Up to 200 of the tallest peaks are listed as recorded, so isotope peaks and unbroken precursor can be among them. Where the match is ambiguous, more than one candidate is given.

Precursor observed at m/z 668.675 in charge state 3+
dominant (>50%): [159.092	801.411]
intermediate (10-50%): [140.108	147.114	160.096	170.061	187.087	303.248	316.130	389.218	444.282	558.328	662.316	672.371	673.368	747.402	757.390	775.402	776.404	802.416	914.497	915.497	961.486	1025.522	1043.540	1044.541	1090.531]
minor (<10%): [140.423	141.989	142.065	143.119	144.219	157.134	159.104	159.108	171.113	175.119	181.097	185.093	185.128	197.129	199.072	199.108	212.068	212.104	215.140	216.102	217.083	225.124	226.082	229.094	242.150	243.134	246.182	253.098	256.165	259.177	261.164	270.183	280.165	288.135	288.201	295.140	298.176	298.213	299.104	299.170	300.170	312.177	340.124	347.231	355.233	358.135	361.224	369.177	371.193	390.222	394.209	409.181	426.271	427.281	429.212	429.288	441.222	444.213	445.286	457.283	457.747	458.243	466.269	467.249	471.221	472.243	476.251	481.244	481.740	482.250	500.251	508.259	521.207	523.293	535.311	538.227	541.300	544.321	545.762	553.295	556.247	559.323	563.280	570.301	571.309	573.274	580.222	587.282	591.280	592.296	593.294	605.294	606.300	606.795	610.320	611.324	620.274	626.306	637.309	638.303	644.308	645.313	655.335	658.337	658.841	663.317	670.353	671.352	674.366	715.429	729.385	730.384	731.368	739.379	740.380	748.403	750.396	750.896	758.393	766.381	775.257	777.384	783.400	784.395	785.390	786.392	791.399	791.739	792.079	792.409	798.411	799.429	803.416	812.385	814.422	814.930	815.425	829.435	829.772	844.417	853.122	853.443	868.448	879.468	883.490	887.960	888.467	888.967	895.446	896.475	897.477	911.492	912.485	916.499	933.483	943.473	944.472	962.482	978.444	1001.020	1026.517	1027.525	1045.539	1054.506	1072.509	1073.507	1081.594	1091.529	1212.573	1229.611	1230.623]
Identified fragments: y1 147.114 | y2 246.182 | y3 347.231 | y4 444.282 | y5 558.328 | y6 672.371 | y7 801.411 | y8 914.497 | y8++ 457.747 | y9 1043.540 | y10 1229.611 | b1 185.128 | b2 242.150 | b3 389.218 | b4 476.251 | b5 605.294 | b6 662.316 | b7 775.402 | b8 961.486 | b8++ 481.244 | b9 1090.531 | b9++ 545.762 | y4-H2O 426.271 | y5-NH3 541.300 | y6-NH3 655.335 | y7-H2O 783.400 | y8-NH3 897.477 | y9-H2O 1025.522 | b2-NH3 225.124 | b4-H2O 458.243 | b5-H2O 587.282 | b6-H2O 644.308 | b7-H2O 757.390 | b8-H2O 943.473 | b8-H2O++ 472.243 | b9-H2O 1072.509 | a1 157.134 | a3 361.224 | a7 747.402 | a8 933.483 | internal-GL-CO 143.119 | internal-GL 171.113 | internal-PT-H2O 181.097 | internal-SE-H2O 199.072 | internal-PT 199.108 | internal-NP 212.104 | internal-EI-CO 215.140 | internal-SE 217.083 | internal-NN 229.094 | internal-EI 243.134 | internal-PTV-H2O 280.165 | internal-WE-CO 288.135 | internal-PTV 298.176 | internal-LW 300.170 | internal-WE 316.130 | internal-ENN-H2O 340.124 | internal-ENN 358.135 | internal-LWE 429.212 | internal-IENN 471.221 | imm W 159.092 | imm W isotope 160.096 | b3 isotope 390.222 | y4 isotope 445.286 | b5 isotope 606.300 | b6-H2O isotope 645.313 | b6 isotope 663.317 | y6 isotope 673.368 | y6 2nd isotope 674.366 | a7 isotope 748.403 | b7-H2O isotope 758.393 | b7 isotope 776.404 | y7 isotope 802.416 | y7 2nd isotope 803.416 | y8 isotope 915.497 | y8 2nd isotope 916.499 | b8-H2O isotope 944.472 | b8 isotope 962.482 | y9-H2O isotope 1026.517 | y9-H2O 2nd isotope 1027.525 | y9 isotope 1044.541 | y9 2nd isotope 1045.539 | b9-H2O isotope 1073.507 | b9 isotope 1091.529 | y10 isotope 1230.623
Shortlist:
* (prop)-KGFSEGLWEIENNPTVK	moderate
* K(prop)GFSEGLWEIENNPTVK	very low
Protein: Hepatoma-derived growth factor (HDGF, P51858)
Precursor neutral mass: 2003.003 Da

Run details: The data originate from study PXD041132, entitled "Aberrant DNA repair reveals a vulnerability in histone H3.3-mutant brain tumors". The sample was taken from Homo sapiens. Recorded for this sample: strain: U2OS; material: cells (histone gel bands from total extract). The protease here was trypsin. Fragmentation was carried out by HCD, with Q Exactive HF as the instrument.